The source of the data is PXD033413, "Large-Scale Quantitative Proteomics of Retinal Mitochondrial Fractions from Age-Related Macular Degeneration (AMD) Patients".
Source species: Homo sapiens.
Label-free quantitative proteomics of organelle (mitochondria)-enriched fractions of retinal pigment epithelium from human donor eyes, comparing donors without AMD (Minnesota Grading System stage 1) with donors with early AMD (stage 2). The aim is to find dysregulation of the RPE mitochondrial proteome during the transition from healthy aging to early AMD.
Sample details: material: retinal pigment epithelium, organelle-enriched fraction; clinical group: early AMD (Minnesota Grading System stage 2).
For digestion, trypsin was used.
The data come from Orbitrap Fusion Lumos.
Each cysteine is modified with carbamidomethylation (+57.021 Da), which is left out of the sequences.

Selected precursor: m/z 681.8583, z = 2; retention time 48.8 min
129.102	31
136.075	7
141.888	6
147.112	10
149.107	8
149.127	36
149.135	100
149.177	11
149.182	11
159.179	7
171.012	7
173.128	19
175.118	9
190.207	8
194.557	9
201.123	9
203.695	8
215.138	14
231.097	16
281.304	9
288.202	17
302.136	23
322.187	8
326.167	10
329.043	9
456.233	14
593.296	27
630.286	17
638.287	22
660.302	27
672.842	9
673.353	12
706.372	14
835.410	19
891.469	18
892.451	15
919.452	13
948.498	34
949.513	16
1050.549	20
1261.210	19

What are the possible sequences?
TEALLELHGHSR
Certainty: 0.99

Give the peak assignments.
948.50 [y8+] | 593.30 [y5+] | 302.14 [b3+] | 835.41 [y7+] | 231.10 [b2+] | 456.23 [y4+] | 706.37 [y6+] | 673.35 [precursor-NH3++] | 175.12 [y1+] | 672.84 [precursor-H2O++]